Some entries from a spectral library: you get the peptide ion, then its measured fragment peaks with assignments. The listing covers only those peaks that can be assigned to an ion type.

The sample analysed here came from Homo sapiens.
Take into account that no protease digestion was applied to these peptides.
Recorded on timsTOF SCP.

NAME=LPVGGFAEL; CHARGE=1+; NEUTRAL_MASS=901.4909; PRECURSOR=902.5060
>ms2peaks
| 333.159 | 70 | internal GGFA;
| 348.159 | 56 | internal FAE;
| 367.238 | 116 | b4+;
| 396.263 | 67 | a5+;
| 424.257 | 153 | b5+;
| 529.275 | 147 | internal PVGGFA;
| 536.271 | 71 | y5+;
| 543.332 | 440 | a6+;
| 571.326 | 544 | b6+;
| 575.285 | 109 | y6-H2O+;
| 593.297 | 163 | y6+;
| 614.367 | 124 | a7+;
| 642.361 | 518 | b7+;
| 692.363 | 89 | y7+;
| 743.412 | 199 | a8+;
| 753.397 | 84 | b8-H2O+;
| 771.407 | 999 | b8+;
| 789.416 | 647 | y8+
Probability correct: 0.99

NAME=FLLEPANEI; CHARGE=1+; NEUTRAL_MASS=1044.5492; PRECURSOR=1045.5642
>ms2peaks
| 243.136 | 14 | y2-H2O+;
| 261.162 | 55 | b2+;
| 283.142 | 39 | internal PAN;
| 340.185 | 25 | internal LEP;
| 374.247 | 52 | b3+;
| 412.186 | 219 | internal EPAN;
| 429.203 | 17 | y4-NH3+;
| 446.227 | 66 | y4+;
| 475.298 | 24 | a4+;
| 503.283 | 27 | b4+;
| 525.278 | 47 | y5-H2O+;
| 526.253 | 133 | y5-NH3+;
| 543.279 | 999 | y5+;
| 600.331 | 67 | b5+;
| 654.315 | 22 | y6-H2O+;
| 655.304 | 61 | y6-NH3+;
| 671.374 | 15 | b6+;
| 672.321 | 102 | y6+;
| 767.387 | 25 | b7-H2O+;
| 768.387 | 49 | b7-NH3+;
| 785.423 | 70 | b7+;
| 897.454 | 44 | b8-NH3+;
| 1028.555 | 43 | precursor-NH3+
Probability correct: 0.99